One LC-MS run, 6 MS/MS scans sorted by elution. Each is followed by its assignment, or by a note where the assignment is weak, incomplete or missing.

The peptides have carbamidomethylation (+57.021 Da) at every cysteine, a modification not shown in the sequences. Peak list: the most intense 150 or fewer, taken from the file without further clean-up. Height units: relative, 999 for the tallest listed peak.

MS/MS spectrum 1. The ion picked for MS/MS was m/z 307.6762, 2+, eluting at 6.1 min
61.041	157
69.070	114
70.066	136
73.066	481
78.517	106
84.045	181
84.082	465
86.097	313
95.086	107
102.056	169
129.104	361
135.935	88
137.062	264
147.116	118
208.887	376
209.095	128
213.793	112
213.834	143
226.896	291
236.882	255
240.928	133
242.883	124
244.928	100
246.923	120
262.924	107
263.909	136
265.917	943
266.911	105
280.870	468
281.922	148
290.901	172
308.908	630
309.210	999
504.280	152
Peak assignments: none made
Putative peptide: unidentified
Neutral mass: 613.338 Da

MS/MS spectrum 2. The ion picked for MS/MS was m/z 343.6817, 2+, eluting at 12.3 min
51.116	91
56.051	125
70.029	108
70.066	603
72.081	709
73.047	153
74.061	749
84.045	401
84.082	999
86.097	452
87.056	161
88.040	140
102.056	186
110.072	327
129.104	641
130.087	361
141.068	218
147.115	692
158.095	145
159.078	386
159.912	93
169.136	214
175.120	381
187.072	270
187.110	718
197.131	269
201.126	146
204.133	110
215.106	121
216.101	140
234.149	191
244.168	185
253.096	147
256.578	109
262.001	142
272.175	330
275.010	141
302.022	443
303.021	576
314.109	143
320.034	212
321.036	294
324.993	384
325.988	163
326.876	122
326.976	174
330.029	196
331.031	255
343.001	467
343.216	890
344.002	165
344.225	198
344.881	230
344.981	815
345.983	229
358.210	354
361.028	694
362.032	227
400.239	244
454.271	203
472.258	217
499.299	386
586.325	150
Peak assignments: 147.115 y1 +K | 204.133 y2 +G | 358.210 y4 +PG | 472.258 y5 +N | 215.106 b2 +DV | 129.104 y1-H2O | 130.087 y1-NH3 | 88.040 a1 | 187.110 a2 | 70.066 Imm-P | 72.081 Imm-V | 84.082 Imm-K-NH3 | 87.056 Imm-N
Putative peptide: DVNPGGK (leaning, 65%) or something else (doubtful, 35%)
Neutral mass: 685.349 Da

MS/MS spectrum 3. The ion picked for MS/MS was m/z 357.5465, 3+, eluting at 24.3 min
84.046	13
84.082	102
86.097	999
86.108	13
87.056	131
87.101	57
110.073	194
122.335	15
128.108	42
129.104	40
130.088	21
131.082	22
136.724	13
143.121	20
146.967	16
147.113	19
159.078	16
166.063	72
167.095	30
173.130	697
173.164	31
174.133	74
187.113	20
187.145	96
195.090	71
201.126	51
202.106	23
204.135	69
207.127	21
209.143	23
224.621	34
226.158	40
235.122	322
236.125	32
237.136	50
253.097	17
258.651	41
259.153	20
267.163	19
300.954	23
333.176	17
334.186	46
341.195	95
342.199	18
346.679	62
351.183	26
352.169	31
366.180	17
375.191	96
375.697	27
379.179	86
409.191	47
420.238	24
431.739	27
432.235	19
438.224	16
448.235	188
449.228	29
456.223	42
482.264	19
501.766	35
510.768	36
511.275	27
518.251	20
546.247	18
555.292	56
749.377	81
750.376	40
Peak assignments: none made
Putative peptide: no confident match
Neutral mass: 1069.618 Da

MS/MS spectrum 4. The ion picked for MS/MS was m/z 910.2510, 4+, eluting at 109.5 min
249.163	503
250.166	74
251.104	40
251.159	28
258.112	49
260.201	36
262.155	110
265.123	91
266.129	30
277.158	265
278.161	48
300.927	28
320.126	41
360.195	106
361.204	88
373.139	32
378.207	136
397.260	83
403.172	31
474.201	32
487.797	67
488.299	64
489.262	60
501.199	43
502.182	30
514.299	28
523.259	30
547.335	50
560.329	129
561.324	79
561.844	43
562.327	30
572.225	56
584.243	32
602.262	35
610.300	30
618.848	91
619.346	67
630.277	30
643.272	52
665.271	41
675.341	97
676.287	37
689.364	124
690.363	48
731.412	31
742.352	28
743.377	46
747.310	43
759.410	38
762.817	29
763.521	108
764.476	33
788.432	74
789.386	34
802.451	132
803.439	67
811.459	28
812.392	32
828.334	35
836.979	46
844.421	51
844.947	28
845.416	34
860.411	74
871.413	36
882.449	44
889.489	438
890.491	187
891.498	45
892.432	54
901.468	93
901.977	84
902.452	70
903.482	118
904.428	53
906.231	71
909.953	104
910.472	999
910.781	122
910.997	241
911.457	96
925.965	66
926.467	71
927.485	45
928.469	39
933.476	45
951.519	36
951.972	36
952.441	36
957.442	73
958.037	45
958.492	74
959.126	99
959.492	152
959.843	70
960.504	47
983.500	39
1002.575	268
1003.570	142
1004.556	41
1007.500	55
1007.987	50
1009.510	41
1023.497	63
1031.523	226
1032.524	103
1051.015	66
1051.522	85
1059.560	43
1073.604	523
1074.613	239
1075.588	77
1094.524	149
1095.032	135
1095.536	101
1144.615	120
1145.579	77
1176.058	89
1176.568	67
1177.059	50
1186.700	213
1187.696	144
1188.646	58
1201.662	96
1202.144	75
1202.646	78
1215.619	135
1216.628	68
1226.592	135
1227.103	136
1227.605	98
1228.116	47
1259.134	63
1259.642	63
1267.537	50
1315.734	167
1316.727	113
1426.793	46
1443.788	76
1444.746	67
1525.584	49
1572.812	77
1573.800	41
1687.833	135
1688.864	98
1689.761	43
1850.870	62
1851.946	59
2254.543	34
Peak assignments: none made
Putative peptide: unknown
Neutral mass: 3636.975 Da

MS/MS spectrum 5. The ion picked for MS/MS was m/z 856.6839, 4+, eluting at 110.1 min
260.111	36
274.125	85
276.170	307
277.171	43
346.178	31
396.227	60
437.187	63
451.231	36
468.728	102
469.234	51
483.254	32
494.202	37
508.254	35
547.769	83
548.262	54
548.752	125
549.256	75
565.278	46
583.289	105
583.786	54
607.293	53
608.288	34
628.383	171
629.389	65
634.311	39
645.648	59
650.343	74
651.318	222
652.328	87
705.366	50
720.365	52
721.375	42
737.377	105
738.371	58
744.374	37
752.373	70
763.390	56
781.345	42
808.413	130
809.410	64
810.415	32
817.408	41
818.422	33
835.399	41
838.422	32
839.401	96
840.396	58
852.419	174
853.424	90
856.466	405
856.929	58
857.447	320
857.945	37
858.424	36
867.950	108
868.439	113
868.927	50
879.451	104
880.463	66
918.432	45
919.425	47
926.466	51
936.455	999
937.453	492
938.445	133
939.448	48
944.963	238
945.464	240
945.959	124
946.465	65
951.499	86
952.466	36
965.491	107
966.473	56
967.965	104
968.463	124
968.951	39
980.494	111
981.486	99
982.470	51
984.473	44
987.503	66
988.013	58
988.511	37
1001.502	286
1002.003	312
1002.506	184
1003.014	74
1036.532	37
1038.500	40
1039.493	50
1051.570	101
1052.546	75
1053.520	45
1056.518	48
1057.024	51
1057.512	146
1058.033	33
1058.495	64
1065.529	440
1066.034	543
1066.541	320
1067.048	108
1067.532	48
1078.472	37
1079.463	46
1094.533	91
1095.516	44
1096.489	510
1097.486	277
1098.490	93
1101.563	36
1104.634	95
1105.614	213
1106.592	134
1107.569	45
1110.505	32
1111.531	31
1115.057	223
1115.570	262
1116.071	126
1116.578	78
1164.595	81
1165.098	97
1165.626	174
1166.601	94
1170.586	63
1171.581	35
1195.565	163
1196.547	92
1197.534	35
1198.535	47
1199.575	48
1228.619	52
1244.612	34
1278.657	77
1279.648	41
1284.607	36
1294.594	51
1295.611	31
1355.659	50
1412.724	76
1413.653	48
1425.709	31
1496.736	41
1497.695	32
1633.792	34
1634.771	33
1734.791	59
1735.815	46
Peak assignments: none made
Putative peptide: not identified
Neutral mass: 3422.706 Da
Several fragments fit a peptide of similar m/z: LCYVALDFEQEM(ox)ATAASSSSLEK, charge 3, m/z 856.07; its peaks: 437.187 b3 | 607.293 b5 | 835.399 b7 | 980.494 y10 | 982.470 b8

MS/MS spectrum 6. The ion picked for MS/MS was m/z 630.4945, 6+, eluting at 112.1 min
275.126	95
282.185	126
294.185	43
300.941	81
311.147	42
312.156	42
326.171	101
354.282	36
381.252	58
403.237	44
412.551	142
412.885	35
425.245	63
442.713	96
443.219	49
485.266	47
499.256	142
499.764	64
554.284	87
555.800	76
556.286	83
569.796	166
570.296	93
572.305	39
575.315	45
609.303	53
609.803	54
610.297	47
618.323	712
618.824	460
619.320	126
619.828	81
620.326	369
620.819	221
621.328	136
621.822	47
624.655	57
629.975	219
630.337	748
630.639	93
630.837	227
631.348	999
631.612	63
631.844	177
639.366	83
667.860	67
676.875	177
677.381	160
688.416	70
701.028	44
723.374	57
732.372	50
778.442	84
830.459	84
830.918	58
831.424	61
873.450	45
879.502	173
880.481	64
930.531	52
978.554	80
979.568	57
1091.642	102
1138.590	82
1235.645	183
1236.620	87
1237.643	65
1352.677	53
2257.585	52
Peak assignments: 639.366 y6 | 1138.590 y10 | 569.796 y10^2 | 1235.645 y11 +P | 618.323 y11^2 | 412.551 y11^3 | 667.860 y12^2 +V | 732.372 y13^2 +E | 275.126 b2 +HH | 485.266 b4 +PL | 442.713 b7^2 +HDF | 499.256 b8^2 +I | 555.800 b9^2 +L | 620.326 b10^2 +E | 676.875 b11^2 +L | 609.303 y11-H2O^2 | 609.803 y11-NH3^2 | 723.374 y13-H2O^2 | 294.185 internal VPP | 425.245 internal PVEV | 412.885 y11^3 M+1 | 443.219 b7^2 M+1 | 570.296 y10^2 M+1 | 618.824 y11^2 M+1 | 619.320 y11^2 M+2 | 619.828 y11^2 M+3 | 677.381 b11^2 M+1
Putative peptide: HHPLHDFILELYQTGSTEPVEVPPELCHGIQGK (fairly confident, 90%)
Chemical formula: C170H257N45O51S
Neutral mass: 3776.923 Da
Order not shown by the fragments: P3-L4, H5-F7, Y12-V20, P24-C27, H28-K33

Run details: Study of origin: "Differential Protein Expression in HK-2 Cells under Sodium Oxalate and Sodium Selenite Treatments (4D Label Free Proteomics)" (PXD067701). Source organism: Homo sapiens. Experimental condition: strain: HK-2; material: cells; treatment: sodium oxalate. Proteolytic enzyme: trypsin. The instrument in this experiment was Q Exactive; ions were fragmented by HCD.